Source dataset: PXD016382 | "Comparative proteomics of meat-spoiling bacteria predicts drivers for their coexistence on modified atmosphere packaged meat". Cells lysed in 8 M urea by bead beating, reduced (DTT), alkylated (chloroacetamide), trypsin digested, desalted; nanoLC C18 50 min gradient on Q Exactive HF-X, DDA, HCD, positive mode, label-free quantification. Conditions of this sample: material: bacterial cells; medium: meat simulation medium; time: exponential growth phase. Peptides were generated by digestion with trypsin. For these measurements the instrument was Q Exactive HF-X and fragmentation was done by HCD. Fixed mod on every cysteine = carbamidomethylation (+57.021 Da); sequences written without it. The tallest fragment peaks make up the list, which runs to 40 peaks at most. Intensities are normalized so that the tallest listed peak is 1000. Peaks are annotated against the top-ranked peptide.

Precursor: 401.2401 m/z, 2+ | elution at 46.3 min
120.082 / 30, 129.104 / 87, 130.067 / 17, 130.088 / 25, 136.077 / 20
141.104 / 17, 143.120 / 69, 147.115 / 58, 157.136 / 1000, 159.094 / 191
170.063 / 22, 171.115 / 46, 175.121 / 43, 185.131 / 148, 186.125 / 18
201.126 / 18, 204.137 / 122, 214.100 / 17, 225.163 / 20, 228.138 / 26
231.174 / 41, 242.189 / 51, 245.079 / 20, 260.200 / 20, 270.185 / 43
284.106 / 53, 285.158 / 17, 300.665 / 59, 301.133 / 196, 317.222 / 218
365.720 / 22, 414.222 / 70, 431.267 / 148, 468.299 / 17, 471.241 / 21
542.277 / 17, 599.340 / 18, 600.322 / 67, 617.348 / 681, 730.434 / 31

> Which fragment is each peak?
147.115 is y1 +K | 204.137 is y2 +G | 317.222 is y3 +L | 431.267 is y4 +N | 617.348 is y5 +W | 730.434 is y6 +I | 365.720 is y6++ | 185.131 is b2 +AI | 129.104 is y1-H2O | 130.088 is y1-NH3 | 186.125 is y2-H2O | 600.322 is y5-NH3 | 300.665 is y5-NH3++ | 157.136 is a2 | 143.120 is internal-LG-CO | 171.115 is internal-LG | 228.138 is internal-NL | 285.158 is internal-NLG | 301.133 is internal-WN | 414.222 is internal-IWN | 471.241 is internal-WNLG | 159.094 is Imm-W

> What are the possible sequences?
AIWNLGK
Confidence: 0.99
Next best: n/a

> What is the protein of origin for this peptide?
L-cystine uptake protein TcyP (CKN69_05970, A0A4R9CJ90, Carnobacterium divergens), residues 257 to 263; the same sequence is also encoded elsewhere (other genes: 1).

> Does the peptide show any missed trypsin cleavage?
No, none.